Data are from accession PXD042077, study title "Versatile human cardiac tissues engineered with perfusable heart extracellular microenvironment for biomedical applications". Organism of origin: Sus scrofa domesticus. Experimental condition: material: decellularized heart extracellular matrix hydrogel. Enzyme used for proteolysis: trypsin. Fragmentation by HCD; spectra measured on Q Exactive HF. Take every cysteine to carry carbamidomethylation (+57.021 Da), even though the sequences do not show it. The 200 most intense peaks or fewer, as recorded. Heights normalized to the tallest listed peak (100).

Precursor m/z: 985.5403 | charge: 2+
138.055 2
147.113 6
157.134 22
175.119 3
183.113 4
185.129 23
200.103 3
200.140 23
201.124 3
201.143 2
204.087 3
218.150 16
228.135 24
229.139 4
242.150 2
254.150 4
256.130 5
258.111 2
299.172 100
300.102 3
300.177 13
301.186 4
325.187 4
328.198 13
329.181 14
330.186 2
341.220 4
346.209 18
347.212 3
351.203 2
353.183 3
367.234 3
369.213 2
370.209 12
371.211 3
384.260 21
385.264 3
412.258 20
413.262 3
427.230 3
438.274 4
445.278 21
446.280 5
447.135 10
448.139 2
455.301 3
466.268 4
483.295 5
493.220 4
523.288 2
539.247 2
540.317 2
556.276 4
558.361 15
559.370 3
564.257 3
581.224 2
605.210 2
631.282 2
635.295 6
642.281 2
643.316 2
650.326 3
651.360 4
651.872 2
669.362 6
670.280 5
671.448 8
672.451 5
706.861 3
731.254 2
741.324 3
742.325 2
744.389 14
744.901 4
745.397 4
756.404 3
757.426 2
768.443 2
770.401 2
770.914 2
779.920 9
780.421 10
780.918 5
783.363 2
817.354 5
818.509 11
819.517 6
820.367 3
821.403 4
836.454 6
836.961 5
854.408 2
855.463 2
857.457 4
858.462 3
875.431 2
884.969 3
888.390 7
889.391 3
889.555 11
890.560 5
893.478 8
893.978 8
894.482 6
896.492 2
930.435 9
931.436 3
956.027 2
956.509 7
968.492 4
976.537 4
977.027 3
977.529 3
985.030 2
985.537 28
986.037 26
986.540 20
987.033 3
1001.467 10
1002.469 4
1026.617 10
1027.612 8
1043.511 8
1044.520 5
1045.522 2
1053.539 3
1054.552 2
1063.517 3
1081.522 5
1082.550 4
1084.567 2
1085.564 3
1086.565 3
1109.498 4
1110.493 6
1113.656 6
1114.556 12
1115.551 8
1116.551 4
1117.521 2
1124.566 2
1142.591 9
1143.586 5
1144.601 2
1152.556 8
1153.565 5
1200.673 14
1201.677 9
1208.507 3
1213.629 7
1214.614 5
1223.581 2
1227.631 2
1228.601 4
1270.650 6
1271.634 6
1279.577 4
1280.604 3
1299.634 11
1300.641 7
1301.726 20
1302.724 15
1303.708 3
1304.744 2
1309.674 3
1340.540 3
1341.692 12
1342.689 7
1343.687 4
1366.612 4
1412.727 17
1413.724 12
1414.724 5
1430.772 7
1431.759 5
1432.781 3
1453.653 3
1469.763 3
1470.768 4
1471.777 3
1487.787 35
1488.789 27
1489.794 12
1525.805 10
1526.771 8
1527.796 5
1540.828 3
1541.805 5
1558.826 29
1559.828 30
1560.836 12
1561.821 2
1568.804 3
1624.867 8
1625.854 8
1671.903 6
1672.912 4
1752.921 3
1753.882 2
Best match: AINIAGETSSHAFLLVQAK, probability 99%
Molecular formula: C88H144N24O27 | Calculated monoisotopic mass: 1969.0633 Da | Matched intensity: 70% | Bond coverage: 17 of 18 | Order not shown by the fragments: A1-I2
Identified fragments:
147.113	y1
157.134	a2
185.129	b2
200.103	int QA
200.140	y2-H2O
201.124	y2-NH3
201.143	y2-H2O iso1
218.150	y2
228.135	int IN
229.139	int IN iso1
242.150	int IAG
258.111	int AGE
299.172	b3
300.177	b3 iso1
328.198	y3-H2O
329.181	y3-NH3
330.186	y3-NH3 iso1
341.220	int INI
346.209	y3
347.212	y3 iso1
384.260	a4
385.264	a4 iso1
412.258	b4
413.262	b4 iso1
445.278	y4
446.280	y4 iso1
455.301	a5
466.268	b5-NH3
483.295	b5
523.288	b6-NH3
540.317	b6
558.361	y5
559.370	y5 iso1
650.326	b13^2
651.360	y12^2
669.362	b7
671.448	y6
672.451	y6 iso1
706.861	b14^2
744.389	y14^2
770.401	b8
770.914	y15-H2O^2
779.920	y15^2
780.421	y15^2 iso1
780.918	y15^2 iso2
818.509	y7
819.517	y7 iso1
836.454	y16^2
836.961	y16^2 iso1
884.969	y17-NH3^2
889.555	y8
890.560	y8 iso1
893.478	y17^2
893.978	y17^2 iso1
894.482	y17^2 iso2
976.537	prec-H2O^2
985.537	prec^2
986.037	prec^2 iso1
986.540	prec^2 iso2
987.033	prec^2 iso3
1026.617	y9
1027.612	y9 iso1
1053.539	a11
1063.517	b11-H2O
1081.522	b11
1113.656	y10
1124.566	a12
1152.556	b12
1153.565	b12 iso1
1200.673	y11
1201.677	y11 iso1
1271.634	a13
1299.634	b13
1300.641	b13 iso1
1301.726	y12
1302.724	y12 iso1
1412.727	b14
1413.724	b14 iso1
1414.724	b14 iso2
1430.772	y13
1469.763	y14-H2O
1470.768	y14-NH3
1471.777	y14-NH3 iso1
1487.787	y14
1488.789	y14 iso1
1489.794	y14 iso2
1525.805	b15
1540.828	y15-H2O
1541.805	y15-NH3
1558.826	y15
1559.828	y15 iso1
1560.836	y15 iso2
1624.867	b16
1671.903	y16
1672.912	y16 iso1
1752.921	b17